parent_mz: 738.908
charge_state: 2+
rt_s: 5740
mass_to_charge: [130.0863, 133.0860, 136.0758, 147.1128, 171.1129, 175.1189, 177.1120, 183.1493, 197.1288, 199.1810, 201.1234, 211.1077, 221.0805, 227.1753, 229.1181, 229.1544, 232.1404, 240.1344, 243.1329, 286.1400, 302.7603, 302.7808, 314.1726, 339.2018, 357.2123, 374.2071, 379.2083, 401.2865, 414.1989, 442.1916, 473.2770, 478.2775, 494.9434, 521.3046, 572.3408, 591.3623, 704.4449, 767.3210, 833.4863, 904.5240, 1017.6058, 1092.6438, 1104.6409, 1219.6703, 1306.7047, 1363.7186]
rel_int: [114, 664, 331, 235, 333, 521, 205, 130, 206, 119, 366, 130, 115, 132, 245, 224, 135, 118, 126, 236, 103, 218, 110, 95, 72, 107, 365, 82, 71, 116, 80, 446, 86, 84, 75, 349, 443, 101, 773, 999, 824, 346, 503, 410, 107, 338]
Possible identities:
1) LGSN(deam)SLAELLVFGR - 0.99
Mods: deamidation on N4 | Elemental formula: C66H109N17O21 | Share of listed intensity explained: 64% | Bonds covered: 13 of 13 | Observed mass: 1475.801 Da | Order not shown by the fragments: none
Fragment annotation: 175.1189 y(1)+, 232.1404 y(2)+, 379.2083 y(3)+, 478.2775 y(4)+, 591.3623 y(5)+, 704.4449 y(6)+, 833.4863 y(7)+, 904.5240 y(8)+, 1017.6058 y(9)+, 1104.6409 y(10)+, 1219.6703 y(11)+, 1306.7047 y(12)+, 1363.7186 y(13)+, 171.1129 b(2)+, 240.1344 b(3)-H2O+, 442.1916 b(5)-H2O+, 199.1810 internal LL-CO, 201.1234 internal SL, 227.1753 internal LL, 243.1329 internal EL, 314.1726 internal LAE

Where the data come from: Digestion: trypsin. The experiment used Q Exactive as its mass spectrometer.